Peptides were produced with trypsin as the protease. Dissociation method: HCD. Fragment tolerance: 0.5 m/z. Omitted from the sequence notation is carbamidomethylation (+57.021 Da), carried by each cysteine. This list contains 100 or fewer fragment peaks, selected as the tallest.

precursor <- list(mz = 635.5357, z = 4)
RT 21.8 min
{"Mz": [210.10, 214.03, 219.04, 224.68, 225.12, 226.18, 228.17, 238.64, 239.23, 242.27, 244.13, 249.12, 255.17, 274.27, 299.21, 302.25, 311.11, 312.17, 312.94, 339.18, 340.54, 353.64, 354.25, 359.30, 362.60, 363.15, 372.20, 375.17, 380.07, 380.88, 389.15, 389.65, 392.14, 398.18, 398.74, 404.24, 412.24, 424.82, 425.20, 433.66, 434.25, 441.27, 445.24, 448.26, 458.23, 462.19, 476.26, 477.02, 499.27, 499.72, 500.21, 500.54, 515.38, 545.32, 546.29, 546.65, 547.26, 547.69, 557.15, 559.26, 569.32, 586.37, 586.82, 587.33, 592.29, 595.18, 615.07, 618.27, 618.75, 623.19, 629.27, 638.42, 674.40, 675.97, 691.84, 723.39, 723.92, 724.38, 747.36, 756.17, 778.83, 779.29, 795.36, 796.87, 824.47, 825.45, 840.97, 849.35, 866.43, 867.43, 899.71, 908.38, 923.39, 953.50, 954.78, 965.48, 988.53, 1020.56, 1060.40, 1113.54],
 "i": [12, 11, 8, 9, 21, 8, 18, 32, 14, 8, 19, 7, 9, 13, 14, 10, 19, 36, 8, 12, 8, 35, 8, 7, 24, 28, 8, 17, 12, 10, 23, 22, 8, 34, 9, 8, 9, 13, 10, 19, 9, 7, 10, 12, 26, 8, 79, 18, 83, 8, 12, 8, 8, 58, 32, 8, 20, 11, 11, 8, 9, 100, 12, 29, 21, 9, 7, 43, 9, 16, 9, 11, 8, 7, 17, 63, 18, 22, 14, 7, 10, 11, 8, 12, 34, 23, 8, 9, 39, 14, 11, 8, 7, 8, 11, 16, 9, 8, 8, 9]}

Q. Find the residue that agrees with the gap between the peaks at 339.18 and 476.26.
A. It works out to 137.08, which fits histidine (H) (residue mass 137.06).

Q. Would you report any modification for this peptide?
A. Yes, the peptide is modified: oxidation on M13.

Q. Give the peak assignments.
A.
274.27	y2 +VR
499.27	y4 +PQ
586.37	y5 +S
723.39	y6 +H
824.47	y7 +T
953.50	y8 +E
1113.54	y9 +C
723.92	y12^2 +AM[Oxidation]D
908.38	y16^2
225.12	b2 +HS
339.18	b4 +GG
476.26	b5 +H
238.64	b5^2
312.17	b6^2 +F
795.36	b8 +TA
398.18	b8^2
866.43	b9 +A
965.48	b10 +V
569.32	y5-17
458.23	b5-18
448.26	a5
867.43	b9 13C

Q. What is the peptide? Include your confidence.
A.
- HSGGHFTAAVQAM[Oxidation]DCETHSPQVR (confidence 99%)

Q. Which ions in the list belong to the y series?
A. y2, y4, y5, y6, y7, y8, y9, y12 and y16.

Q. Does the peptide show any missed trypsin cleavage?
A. No, none.

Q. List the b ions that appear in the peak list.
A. b2, b4, b5, b6, b8, b9 and b10.